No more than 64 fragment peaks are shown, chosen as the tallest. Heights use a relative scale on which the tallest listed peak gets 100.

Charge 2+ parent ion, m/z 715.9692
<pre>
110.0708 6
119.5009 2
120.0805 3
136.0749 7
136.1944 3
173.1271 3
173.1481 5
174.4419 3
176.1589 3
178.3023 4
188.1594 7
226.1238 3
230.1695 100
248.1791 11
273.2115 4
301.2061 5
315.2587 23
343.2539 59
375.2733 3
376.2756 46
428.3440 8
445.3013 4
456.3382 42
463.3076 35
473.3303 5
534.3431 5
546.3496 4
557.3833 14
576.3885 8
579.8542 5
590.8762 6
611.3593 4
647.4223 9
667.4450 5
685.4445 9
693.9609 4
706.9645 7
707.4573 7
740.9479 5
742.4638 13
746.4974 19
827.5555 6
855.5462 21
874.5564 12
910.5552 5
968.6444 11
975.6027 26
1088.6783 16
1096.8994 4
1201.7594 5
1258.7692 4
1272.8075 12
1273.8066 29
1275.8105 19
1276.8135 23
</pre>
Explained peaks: 376.2756 -> y1; 463.3076 -> y2; 576.3885 -> y3; 746.4974 -> y5; 874.5564 -> y6; 975.6027 -> y7; 1088.6783 -> y8; 343.2539 -> b1; 456.3382 -> b2; 557.3833 -> b3; 685.4445 -> b4; 742.4638 -> b5; 855.5462 -> b6; 445.3013 -> y2-H2O; 315.2587 -> a1; 428.3440 -> a2; 827.5555 -> a6; 706.9645 -> precursor-H2O++; 707.4573 -> precursor-NH3++; 230.1695 -> whole tag
Best hit: [+229.1629]-LITQGLISK[+229.1629]
How sure: 99%
Modified residues: a TMT 6/10/11-plex tag on the N-terminus and a TMT 6/10/11-plex tag on K9
Elemental formula: C60[13C]8H121N13[15N]2O17
Residues whose order the peaks leave open: none

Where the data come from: Species listed for the study: Homo sapiens and Mus musculus. Experimental condition: method: TMT isobaric labelling, high pH reversed-phase fractionation, nanoLC-MS/MS DDA; fraction: fraction 7. Proteolysis: trypsin. The fragments were produced by HCD.